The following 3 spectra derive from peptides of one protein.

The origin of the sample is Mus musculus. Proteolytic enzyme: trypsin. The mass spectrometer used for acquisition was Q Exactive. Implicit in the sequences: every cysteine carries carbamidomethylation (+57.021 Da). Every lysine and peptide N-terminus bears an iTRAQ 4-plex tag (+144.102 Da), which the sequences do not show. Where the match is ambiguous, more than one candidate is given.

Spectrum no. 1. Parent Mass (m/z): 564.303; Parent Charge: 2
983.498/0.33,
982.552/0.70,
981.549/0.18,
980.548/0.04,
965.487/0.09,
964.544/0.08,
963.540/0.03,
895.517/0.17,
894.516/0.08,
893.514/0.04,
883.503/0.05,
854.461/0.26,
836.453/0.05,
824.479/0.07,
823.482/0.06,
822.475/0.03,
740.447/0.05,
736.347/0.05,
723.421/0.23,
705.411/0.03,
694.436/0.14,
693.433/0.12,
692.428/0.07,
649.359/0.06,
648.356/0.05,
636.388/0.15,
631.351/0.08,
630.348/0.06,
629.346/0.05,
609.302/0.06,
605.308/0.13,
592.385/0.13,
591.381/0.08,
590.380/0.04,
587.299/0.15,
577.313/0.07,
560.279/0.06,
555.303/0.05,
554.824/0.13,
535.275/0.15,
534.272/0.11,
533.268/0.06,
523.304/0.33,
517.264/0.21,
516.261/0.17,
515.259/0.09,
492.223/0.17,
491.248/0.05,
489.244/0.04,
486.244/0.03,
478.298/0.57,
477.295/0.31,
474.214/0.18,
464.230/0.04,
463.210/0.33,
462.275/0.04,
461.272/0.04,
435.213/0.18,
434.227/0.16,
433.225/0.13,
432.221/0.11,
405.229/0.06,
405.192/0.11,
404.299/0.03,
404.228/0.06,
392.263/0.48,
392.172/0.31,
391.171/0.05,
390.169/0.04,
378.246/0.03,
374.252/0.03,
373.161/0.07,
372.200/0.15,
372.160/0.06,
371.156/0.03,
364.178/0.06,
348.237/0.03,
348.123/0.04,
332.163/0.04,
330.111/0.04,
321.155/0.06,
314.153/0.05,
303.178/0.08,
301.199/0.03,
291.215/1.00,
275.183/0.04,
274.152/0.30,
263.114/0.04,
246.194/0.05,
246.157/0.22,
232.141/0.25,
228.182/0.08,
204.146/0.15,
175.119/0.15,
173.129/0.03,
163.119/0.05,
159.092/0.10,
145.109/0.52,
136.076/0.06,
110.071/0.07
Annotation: 291.215 y1 | 392.263 y2 | 523.304 y3 | 636.388 y4 | 723.421 y5 | 854.461 y6 | 274.152 b1 | 405.192 b2 | 492.223 b3 | 605.308 b4 | 736.347 b5 | 374.252 y2-18 | 705.411 y5-18 | 836.453 y6-18 | 474.214 b3-18 | 587.299 b4-18 | 246.157 a1 | 464.230 a3 | 577.313 a4 | 555.303 parent-18^2 | 314.153 MSL-18 internal | 332.163 MSL internal | 145.109 tag ion
Peptide: EMSLMTK
How sure: 99%
Also possible: -

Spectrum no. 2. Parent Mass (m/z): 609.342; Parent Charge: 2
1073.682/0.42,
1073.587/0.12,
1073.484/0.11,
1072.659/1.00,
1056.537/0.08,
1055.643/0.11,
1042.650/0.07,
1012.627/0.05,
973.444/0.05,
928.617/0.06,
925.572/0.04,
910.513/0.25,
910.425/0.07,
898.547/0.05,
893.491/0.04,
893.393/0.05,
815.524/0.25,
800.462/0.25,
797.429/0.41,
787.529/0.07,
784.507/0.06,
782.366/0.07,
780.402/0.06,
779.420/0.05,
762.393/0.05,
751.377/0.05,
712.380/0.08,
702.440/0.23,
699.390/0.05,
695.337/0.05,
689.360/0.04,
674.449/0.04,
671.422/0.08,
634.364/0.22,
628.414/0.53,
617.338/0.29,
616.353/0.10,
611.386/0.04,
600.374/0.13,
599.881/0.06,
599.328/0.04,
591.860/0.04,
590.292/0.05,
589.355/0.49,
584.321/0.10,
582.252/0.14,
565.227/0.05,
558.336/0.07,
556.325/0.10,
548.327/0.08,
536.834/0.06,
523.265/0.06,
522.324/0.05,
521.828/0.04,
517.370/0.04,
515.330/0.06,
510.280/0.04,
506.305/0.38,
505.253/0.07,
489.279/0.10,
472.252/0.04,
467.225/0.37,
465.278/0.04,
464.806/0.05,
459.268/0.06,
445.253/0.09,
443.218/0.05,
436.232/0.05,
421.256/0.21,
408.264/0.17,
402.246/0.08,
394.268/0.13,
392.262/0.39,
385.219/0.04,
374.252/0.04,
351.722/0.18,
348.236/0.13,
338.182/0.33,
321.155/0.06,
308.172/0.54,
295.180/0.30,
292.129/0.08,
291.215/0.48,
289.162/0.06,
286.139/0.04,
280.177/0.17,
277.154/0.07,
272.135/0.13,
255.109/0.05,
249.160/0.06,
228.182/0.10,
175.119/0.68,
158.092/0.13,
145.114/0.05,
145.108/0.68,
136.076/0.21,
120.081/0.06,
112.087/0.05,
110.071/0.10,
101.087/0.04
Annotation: 291.215 y1 | 392.262 y2 | 506.305 y3 | 634.364 y4 | 797.429 y5 | 910.513 y6 | 308.172 b1 | 421.256 b2 | 584.321 b3 | 712.380 b4 | 374.252 y2-18 | 489.279 y3-17 | 616.353 y4-18 | 617.338 y4-17 | 779.420 y5-18 | 780.402 y5-17 | 893.491 y6-17 | 280.177 a1 | 556.325 a3 | 136.076 imm(Y) | 145.108 tag ion
Peptide: YLYQNTK
How sure: 99%
Also possible: -

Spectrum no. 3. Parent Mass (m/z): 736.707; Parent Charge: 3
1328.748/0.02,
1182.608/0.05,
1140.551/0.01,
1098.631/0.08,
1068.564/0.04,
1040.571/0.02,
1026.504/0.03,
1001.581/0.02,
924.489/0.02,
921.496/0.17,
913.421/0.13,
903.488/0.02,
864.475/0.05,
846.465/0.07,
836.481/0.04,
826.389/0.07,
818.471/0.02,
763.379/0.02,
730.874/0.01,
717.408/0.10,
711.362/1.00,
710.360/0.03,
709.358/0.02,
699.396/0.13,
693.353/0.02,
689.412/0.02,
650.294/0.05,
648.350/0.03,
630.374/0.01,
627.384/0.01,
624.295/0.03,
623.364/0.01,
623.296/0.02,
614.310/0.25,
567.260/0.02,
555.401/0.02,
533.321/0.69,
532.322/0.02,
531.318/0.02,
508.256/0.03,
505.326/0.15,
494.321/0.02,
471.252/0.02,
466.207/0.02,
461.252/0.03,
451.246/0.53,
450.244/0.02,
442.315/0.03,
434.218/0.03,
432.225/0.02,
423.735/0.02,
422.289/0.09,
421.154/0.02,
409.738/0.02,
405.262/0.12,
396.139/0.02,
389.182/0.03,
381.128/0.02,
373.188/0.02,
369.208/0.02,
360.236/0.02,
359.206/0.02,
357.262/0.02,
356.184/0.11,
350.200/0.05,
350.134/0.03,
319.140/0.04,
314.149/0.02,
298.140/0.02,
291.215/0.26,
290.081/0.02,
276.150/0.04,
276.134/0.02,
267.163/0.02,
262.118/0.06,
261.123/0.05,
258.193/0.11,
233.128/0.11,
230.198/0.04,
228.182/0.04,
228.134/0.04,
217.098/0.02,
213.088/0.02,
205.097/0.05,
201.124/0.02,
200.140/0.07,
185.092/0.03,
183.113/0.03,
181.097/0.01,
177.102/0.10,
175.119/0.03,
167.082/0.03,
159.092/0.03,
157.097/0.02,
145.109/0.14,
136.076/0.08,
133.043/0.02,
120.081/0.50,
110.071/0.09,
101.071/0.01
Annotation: 291.215 y1 | 451.246 y2 | 614.310 y3 | 711.362 y4 | 356.184 y4^2 | 826.389 y5 | 913.421 y6 | 1026.504 y7 | 1140.551 y8 | 258.193 b1 | 405.262 b2 | 533.321 b3 | 630.374 b4 | 717.408 b5 | 864.475 b6 | 921.496 b7 | 1068.564 b8 | 1182.608 b9 | 434.218 y2-17 | 693.353 y4-18 | 699.396 b5-18 | 846.465 b6-18 | 903.488 b7-18 | 230.198 a1 | 505.326 a3 | 689.412 a5 | 836.481 a6 | 1040.571 a8 | 157.097 PS-28 internal | 167.082 PS-18 internal | 177.102 FG-28 internal | 183.113 LS-18 internal | 185.092 PS internal | 200.140 NL-28 internal | 201.124 LS internal | 205.097 FG internal | 213.088 DP internal | 228.134 NL internal | 233.128 PY-28 internal | 261.123 PY internal | 262.118 FN internal | 276.134 FQ internal | 319.140 GFN internal | 373.188 FQP internal | 389.182 PSFG internal | 421.154 PYC internal | 432.225 GFNL internal | 466.207 FGFN internal | 650.294 PSFGFN internal | 101.071 imm(Q) | 120.081 imm(F) | 133.043 imm(C(cam)) | 136.076 imm(Y) | 145.109 tag ion
Peptide: LFQPSFGFNLSDPYCK
How sure: 99%
Also possible: -

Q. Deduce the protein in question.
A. Fibrous sheath-interacting protein 2-like (Fsip2l, A2AF73).

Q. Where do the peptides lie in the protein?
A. LFQPSFGFNLSDPYCK (76-91), EMSLMTK (259-265), YLYQNTK (472-478).

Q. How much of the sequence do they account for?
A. 5%, that is 30 of 655 residues.